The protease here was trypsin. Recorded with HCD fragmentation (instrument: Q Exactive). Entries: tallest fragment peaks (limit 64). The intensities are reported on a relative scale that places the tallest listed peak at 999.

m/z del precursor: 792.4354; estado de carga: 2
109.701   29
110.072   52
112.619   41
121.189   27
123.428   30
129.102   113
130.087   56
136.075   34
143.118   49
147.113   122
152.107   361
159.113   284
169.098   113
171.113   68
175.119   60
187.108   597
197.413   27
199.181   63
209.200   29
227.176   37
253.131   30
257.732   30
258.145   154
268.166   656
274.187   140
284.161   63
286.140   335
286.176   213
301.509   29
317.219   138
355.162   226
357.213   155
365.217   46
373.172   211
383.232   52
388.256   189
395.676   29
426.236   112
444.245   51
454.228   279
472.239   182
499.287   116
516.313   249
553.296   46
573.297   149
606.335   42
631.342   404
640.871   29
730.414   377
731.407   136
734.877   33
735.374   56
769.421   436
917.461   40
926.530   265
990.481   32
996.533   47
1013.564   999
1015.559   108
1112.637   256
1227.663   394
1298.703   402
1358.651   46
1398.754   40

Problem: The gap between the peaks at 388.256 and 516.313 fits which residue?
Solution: The separation is 128.057, consistent with glutamine (Q) at residue mass 128.059.

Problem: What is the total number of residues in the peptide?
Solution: Peptide length = 15 residues.

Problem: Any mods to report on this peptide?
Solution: The answer is yes: crotonylation on K8.

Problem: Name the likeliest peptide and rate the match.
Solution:
1) VSVADVSK[Crotonyl]VDQAGLK: 99%

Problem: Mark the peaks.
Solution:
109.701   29 unknown
110.072   52 unknown
112.619   41 unknown
121.189   27 unknown
123.428   30 unknown
129.102   113 y1-H2O
130.087   56 y1-NH3
136.075   34 unknown
143.118   49 internal VA-CO
147.113   122 y1
152.107   361 unknown
159.113   284 a2
169.098   113 b2-H2O
171.113   68 internal VA
175.119   60 unknown
187.108   597 b2
197.413   27 unknown
199.181   63 unknown
209.200   29 unknown
227.176   37 unknown
253.131   30 unknown
257.732   30 unknown
258.145   154 internal SVA
268.166   656 b3-H2O
274.187   140 unknown
284.161   63 internal SK[Crotonyl]
286.140   335 internal VAD
286.176   213 b3
301.509   29 unknown
317.219   138 y3
355.162   226 unknown
357.213   155 b4
365.217   46 internal VSK[Crotonyl]-H2O
373.172   211 internal SVAD
383.232   52 internal VSK[Crotonyl]
388.256   189 y4
395.676   29 unknown
426.236   112 unknown
444.245   51 a5
454.228   279 b5-H2O
472.239   182 b5
499.287   116 y5-NH3
516.313   249 y5
553.296   46 b6-H2O
573.297   149 unknown
606.335   42 unknown
631.342   404 y6
640.871   29 unknown
730.414   377 y7
731.407   136 unknown
734.877   33 unknown
735.374   56 unknown
769.421   436 unknown
917.461   40 unknown
926.530   265 y8
990.481   32 unknown
996.533   47 y9-NH3
1013.564   999 y9
1015.559   108 unknown
1112.637   256 y10
1227.663   394 y11
1298.703   402 y12
1358.651   46 unknown
1398.754   40 unknown